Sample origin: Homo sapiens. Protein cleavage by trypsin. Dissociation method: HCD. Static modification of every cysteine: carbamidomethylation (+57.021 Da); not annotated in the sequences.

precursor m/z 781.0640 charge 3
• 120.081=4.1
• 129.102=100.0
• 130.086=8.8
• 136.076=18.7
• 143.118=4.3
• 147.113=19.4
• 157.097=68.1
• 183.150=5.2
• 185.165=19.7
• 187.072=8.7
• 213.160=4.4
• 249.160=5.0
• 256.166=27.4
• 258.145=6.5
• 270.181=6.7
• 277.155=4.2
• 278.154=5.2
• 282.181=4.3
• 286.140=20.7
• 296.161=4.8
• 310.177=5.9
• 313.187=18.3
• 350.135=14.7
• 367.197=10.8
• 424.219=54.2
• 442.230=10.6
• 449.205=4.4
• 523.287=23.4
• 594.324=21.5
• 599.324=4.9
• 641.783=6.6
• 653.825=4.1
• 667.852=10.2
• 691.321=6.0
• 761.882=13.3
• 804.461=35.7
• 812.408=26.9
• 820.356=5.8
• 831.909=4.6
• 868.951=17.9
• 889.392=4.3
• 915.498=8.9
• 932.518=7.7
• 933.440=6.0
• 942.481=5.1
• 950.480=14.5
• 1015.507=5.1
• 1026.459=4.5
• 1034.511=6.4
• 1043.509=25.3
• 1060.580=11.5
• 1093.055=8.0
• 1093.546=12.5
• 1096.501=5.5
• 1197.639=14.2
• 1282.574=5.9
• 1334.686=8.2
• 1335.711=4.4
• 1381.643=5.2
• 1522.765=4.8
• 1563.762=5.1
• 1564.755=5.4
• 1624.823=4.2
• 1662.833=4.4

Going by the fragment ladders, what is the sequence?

The uncharged mass of the precursor at m/z 781.0640 (3+) is 2340.170 Da.

The y-ion series, read from the C-terminus, with a start of 19.018 (water plus a proton):
y1 147.113: +128.095 = K
y2 310.177: +163.064 = Y
y3 367.197: +57.020 = G
y4 424.219: +57.022 = G
y5 523.287: +99.068 = V
y6 594.324: +71.037 = A
y8 804.461: +210.137 = a gap that could be L/I + P
y9 932.518: +128.057 = Q
y10 1060.580: +128.062 = Q
y11 1197.639: +137.059 = H
y12 1334.686: +137.047 = H
y14 1522.765: +188.079 = a gap that could be G + M, or S + T
From the last y ion to the intact peptide (MH+): 818.41 = a gap that this step does not resolve

b ladder from the N-terminus, baseline proton = 1.007:
b 157.097: +156.090 = a gap that could be R, or G + V
b 256.166: +99.069 = V
b 313.187: +57.021 = G
b 442.230: +129.043 = E

From b 442.230, y 1522.765 and the neutral mass: 377.19 = a gap that this step does not resolve

The steps fix <156.090>VGE<377.19><188.079>HHQQ<210.137>AVGGYK, where a mass stands for residues that they leave open.

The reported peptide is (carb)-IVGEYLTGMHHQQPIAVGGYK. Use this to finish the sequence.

156.090 Da is (carb)-I, whose residues add up to 156.090.
377.19 Da is YLT, whose residues add up to 377.195.
188.079 Da is GM, whose residues add up to 188.062.
210.137 Da is PI, whose residues add up to 210.137.
The peptide's calculated mass is 2340.168 Da.

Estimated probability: 0.99
Peak identities: 129.102 [a1], 130.086 [y1-17], 136.076 [Y immonium], 147.113 [y1], 157.097 [b1], 187.072 [int. GE], 249.160 [int. YL-28], 256.166 [b2], 277.155 [int. YL], 282.181 [int. PIA], 286.140 [int. VGE], 310.177 [y2], 313.187 [b3], 350.135 [int. GEY], 367.197 [y3], 424.219 [y4], 442.230 [b4], 449.205 [int. VGEY], 523.287 [y5], 594.324 [y6], 599.324 [y11^2], 667.852 [y12^2], 761.882 [y14^2], 804.461 [y8], 812.408 [y15^2], 868.951 [y16^2], 915.498 [y9-17], 932.518 [y9], 950.480 [y17^2], 1034.511 [y19-18^2], 1043.509 [y19^2], 1060.580 [y10], 1093.055 [y20^2], 1197.639 [y11], 1334.686 [y12], 1522.765 [y14]